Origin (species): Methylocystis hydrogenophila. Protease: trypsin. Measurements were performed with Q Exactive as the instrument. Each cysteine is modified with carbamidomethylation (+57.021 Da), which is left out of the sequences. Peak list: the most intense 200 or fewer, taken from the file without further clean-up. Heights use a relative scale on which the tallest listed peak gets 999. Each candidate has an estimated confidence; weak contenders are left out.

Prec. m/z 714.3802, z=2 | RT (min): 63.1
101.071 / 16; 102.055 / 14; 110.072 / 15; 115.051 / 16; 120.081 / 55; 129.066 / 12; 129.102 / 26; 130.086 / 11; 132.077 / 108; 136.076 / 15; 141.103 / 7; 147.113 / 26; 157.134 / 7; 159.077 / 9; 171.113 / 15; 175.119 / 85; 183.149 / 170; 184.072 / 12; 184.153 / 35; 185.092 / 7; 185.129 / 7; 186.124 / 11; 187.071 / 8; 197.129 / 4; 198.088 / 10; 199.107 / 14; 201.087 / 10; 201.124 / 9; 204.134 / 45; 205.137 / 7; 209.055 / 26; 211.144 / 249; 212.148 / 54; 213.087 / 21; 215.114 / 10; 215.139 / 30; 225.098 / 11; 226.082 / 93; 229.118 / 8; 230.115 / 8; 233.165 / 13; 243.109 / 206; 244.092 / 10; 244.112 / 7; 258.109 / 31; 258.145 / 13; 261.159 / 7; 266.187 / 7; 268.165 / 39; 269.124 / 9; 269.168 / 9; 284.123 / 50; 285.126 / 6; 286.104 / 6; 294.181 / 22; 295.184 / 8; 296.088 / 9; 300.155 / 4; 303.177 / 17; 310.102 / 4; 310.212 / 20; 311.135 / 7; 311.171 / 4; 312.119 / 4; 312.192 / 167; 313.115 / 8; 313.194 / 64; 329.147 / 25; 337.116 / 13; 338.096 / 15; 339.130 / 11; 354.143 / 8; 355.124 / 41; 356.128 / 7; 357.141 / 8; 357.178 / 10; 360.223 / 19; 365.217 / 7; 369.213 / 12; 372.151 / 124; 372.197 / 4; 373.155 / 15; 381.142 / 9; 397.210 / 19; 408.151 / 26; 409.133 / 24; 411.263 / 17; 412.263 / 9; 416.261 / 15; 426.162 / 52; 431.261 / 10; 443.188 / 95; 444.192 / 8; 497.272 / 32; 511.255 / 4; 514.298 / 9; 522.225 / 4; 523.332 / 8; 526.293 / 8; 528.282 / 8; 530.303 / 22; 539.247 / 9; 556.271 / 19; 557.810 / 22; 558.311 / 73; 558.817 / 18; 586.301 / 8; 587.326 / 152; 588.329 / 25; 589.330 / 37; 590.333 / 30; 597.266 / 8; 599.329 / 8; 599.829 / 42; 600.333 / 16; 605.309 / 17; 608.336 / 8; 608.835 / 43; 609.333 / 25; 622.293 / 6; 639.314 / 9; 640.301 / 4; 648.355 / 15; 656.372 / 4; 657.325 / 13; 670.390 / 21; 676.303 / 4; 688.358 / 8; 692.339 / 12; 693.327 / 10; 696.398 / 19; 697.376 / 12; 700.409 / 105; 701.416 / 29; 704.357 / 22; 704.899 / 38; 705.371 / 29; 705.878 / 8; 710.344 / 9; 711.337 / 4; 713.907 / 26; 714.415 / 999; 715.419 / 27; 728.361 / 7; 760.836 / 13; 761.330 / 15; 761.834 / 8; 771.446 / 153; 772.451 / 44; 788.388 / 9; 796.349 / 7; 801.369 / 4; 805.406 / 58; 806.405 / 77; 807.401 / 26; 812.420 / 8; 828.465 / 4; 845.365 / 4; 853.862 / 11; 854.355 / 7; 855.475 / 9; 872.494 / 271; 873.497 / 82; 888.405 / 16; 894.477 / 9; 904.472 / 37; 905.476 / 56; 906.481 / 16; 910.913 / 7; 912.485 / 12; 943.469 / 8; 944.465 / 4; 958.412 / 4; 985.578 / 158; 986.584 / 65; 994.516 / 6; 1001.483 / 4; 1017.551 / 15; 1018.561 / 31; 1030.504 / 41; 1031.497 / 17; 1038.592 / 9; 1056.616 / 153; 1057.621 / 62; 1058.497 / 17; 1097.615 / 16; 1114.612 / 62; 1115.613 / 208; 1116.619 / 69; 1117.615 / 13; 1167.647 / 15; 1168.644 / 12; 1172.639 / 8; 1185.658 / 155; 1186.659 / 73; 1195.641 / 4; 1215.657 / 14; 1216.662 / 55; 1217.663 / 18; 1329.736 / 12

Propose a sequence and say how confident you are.
NQEALTALGNLQR - 99%

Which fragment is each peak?
y8 at 872.494, b2 at 243.109, y9 at 985.578, y11 at 1185.658, y7 at 771.446, y10 at 1056.616, y5 at 587.326, b3 at 372.151, y6 at 700.409, b4 at 443.188, b2-17 at 226.082, y1 at 175.119, y8+i at 873.497, y11+i at 1186.659, y9+i at 986.584, y10+i at 1057.621, b4-17 at 426.162, y7+i at 772.451, b3-17 at 355.124, int(QE) at 258.109, int(LT) at 215.139, y6+i at 701.416, precursor-18(2+) at 705.371, y5+i at 588.329, int(QEA) at 329.147, y4 at 530.303, b5 at 556.271, y2 at 303.177, imm. Q at 101.071, y3 at 416.261, y11-18 at 1167.647, y12-18(2+) at 648.355, int(LG) at 171.113, b3+i at 373.155, imm. E at 102.055, b6 at 657.325, y11-18+i at 1168.644, b2-18 at 225.098, a2 at 215.114, int(EA) at 201.087, b6-18 at 639.314, b5-17 at 539.247, b7-18 at 710.344, y8-17 at 855.475, int(QE-28) at 230.115, b4+i at 444.192, precursor-18(2+)+i at 705.878, b3-18 at 354.143, b2+i at 244.112, int(AL-28) at 157.134, b7 at 728.361, int(AL) at 185.129, int(QEA-18) at 311.135, b3-17+i at 356.128, b7-17 at 711.337, int(LT-18) at 197.129

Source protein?
Tetratricopeptide repeat protein (LMG27198_12420, A0A9W6GSW8, Methylocystis echinoides), residues 393 to 405 (shared; other genes: 2).

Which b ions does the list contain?
b2, b3, b4, b5, b6 and b7.

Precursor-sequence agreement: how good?
theoretical_mz=714.3837; error=-4.9 ppm.